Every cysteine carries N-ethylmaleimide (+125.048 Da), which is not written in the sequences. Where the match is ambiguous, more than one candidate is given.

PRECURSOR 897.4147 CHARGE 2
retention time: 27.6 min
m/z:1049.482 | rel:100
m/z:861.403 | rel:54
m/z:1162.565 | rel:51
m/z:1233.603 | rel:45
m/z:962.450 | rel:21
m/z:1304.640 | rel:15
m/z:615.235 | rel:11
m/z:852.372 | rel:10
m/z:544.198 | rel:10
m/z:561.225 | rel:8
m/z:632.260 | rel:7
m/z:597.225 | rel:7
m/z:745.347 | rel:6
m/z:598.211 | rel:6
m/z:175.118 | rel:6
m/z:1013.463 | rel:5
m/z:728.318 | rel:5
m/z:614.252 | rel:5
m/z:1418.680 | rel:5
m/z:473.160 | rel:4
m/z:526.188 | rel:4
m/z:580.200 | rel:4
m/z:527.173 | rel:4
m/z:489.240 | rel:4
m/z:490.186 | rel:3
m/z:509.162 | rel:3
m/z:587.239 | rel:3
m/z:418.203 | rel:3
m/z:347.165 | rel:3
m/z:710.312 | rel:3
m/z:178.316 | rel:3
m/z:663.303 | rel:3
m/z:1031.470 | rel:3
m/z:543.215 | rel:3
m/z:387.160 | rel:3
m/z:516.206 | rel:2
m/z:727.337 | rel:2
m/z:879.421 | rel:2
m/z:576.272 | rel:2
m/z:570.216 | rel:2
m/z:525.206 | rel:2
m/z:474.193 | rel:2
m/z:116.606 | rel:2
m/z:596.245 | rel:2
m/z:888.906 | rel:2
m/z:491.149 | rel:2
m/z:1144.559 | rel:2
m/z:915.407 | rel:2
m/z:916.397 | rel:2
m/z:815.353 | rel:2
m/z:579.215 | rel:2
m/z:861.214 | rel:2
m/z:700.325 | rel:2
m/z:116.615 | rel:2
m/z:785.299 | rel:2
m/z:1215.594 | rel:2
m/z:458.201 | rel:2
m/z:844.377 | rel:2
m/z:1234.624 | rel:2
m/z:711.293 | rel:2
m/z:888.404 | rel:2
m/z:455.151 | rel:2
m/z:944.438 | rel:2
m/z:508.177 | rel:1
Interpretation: SSSNNAAISTPTSSAAGDR, 99%
Modified residues: none; Precursor mass error: -2.2 ppm; Cleavages seen: 13 of 18; Protein: Allergen (FGENESH: predicted gene_8.190, A0A0K3CFI0); Protein's organism: Rhodotorula toruloides
Assignments: y1 (175.118), y3 (347.165), int SNNA (387.160), y4 (418.203), b5-NH3 (473.160), y5 (489.240), b5 (490.186), b6-H2O (543.215), b6-NH3 (544.198), b6 (561.225), y6 (576.272), b7-H2O (614.252), b7-NH3 (615.235), b7 (632.260), y7 (663.303), b8-H2O (727.337), b8-NH3 (728.318), b8 (745.347), b9-NH3 (815.353), y9-NH3 (844.377), y9 (861.403), parent-H2O^2 (888.404), parent-NH3^2 (888.906), b10-H2O (915.407), b10-NH3 (916.397), y10-H2O (944.438), y10 (962.450), y11-H2O (1031.470), y11 (1049.482), y12-H2O (1144.559), y12 (1162.565), y13-H2O (1215.594), y13 (1233.603), y14 (1304.640), y15 (1418.680)

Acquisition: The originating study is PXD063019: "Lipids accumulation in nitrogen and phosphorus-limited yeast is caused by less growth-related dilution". The study's record names Yarrowia lipolytica and Rhodotorula toruloides. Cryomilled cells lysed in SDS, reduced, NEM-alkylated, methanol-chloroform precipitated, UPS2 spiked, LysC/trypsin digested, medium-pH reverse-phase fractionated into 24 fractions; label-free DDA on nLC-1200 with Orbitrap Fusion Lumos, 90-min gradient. Proteins were subjected to digestion with trypsin. These are HCD spectra.